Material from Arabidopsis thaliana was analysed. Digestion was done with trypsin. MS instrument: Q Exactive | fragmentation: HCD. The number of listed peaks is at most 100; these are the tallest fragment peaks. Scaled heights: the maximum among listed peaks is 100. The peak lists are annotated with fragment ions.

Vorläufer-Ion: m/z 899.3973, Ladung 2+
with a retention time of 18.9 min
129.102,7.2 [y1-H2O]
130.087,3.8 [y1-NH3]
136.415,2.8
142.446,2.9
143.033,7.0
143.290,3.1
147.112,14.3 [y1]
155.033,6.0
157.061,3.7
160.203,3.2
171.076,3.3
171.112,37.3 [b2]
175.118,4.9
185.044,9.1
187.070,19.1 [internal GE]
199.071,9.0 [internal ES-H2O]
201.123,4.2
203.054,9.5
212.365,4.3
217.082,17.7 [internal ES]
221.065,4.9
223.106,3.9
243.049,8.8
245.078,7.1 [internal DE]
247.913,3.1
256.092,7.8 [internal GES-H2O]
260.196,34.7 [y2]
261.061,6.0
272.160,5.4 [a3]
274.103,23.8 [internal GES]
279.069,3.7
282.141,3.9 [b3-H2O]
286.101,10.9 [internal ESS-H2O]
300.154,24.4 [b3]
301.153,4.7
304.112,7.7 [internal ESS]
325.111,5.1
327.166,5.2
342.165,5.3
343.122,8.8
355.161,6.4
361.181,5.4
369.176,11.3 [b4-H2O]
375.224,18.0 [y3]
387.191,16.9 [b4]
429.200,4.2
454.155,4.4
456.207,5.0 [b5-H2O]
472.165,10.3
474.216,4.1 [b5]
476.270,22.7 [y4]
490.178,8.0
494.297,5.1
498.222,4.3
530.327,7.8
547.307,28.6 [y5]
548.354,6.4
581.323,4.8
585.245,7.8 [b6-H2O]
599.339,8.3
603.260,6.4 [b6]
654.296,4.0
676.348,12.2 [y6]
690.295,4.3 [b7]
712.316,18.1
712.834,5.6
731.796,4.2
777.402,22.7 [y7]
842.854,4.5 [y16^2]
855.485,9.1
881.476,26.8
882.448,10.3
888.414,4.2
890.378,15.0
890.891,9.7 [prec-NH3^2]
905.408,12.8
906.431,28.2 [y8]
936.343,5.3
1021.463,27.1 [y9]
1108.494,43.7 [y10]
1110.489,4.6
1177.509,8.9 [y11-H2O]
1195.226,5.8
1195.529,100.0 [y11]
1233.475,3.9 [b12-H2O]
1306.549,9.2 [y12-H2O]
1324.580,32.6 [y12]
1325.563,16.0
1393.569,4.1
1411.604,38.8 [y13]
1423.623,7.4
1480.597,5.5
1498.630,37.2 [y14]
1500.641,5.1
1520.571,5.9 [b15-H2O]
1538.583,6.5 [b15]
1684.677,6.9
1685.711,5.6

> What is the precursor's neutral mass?
Taking the proton mass 1.00728 off the m/z and then multiplying by 2 gives 1796.780 Da.

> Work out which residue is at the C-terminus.
It is lysine (K).

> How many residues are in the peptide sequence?
Number of residues: 17.

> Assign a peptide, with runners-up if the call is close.
IGESSESSDETEATDLK (confidence 99%)